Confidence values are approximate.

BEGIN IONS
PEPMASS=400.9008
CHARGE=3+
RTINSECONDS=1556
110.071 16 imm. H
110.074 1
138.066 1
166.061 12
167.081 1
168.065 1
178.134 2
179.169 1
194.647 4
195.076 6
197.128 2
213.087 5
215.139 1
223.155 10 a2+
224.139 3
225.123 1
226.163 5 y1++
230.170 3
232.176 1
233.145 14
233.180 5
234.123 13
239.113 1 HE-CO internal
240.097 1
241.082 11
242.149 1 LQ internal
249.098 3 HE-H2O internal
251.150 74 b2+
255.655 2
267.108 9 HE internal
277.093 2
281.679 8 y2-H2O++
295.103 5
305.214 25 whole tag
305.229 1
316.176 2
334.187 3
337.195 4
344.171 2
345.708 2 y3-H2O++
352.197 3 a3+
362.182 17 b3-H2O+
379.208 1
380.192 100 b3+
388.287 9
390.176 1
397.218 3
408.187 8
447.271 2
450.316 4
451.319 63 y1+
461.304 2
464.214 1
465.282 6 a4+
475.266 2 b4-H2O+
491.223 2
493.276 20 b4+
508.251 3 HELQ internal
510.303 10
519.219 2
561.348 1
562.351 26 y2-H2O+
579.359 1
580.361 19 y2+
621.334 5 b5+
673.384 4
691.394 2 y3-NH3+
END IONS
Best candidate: LHELQEK[+304.2071] (95%)
Modified residues: a TMTpro tag on K7
Error: -2.4 ppm
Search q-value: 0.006
Protein: Apolipoprotein A-I (APOA1, P02647)
Protein positions: 158-164
Measured neutral mass: 1199.681 Da
Order not shown by the fragments: L1-H2

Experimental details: Sampled organism(s): Homo sapiens. Digestion enzyme: trypsin. For these measurements the instrument was Orbitrap Exploris 480 and fragmentation was done by HCD.